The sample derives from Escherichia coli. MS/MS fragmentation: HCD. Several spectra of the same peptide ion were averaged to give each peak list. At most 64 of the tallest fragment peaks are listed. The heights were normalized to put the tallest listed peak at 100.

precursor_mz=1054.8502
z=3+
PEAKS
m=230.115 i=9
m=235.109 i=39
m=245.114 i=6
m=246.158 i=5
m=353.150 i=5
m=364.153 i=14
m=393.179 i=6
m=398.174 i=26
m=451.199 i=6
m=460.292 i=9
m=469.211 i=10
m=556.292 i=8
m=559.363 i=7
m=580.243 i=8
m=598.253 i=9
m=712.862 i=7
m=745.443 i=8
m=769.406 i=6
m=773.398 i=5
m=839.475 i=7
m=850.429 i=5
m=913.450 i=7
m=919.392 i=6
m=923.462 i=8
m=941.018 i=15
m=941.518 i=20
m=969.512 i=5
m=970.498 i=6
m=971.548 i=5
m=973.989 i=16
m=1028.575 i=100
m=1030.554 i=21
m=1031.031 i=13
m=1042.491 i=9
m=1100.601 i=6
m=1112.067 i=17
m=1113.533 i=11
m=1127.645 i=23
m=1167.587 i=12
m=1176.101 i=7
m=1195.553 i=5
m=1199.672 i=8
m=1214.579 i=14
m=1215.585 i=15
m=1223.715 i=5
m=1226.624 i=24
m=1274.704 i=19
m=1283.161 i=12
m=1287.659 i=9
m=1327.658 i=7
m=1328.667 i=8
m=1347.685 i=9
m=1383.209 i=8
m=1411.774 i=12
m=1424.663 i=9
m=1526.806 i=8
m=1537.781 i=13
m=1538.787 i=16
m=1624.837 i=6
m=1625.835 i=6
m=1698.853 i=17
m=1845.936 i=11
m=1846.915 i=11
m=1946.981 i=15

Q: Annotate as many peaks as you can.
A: 230.115 [internal TQ] | 235.109 [b2+] | 246.158 [y2+] | 364.153 [internal YAE] | 393.179 [internal TQY] | 398.174 [b3+] | 451.199 [b4-H2O+] | 460.292 [y4+] | 469.211 [b4+] | 559.363 [y5+] | 580.243 [b5-H2O+] | 598.253 [b5+] | 745.443 [y6+] | 923.462 [y15++] | 973.989 [y16++] | 1028.575 [y8+] | 1112.067 [y18++] | 1127.645 [y9+] | 1167.587 [y19-NH3++] | 1176.101 [y19++] | 1226.624 [y20++] | 1274.704 [y10+] | 1283.161 [y21++] | 1347.685 [y22++] | 1383.209 [y23++] | 1411.774 [y11+] | 1526.806 [y12+] | 1698.853 [y14+] | 1845.936 [y15+] | 1846.915 [y15+ 13C] | 1946.981 [y16+]

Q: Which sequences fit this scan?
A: SFYAELTQYITFGDDHFVPWWVTLAR (0.99)

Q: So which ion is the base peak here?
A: m/z 1028.575 is assigned as y8+, that is, the last 8 residues (PWWVTLAR), charge 1+.

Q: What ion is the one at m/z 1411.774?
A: The ion y11+ gives the peak at m/z 1411.774; it corresponds to the last 11 residues (HFVPWWVTLAR), charge 1+.

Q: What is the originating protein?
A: Exoribonuclease 2 (rnb, P30850), residues 142 to 167.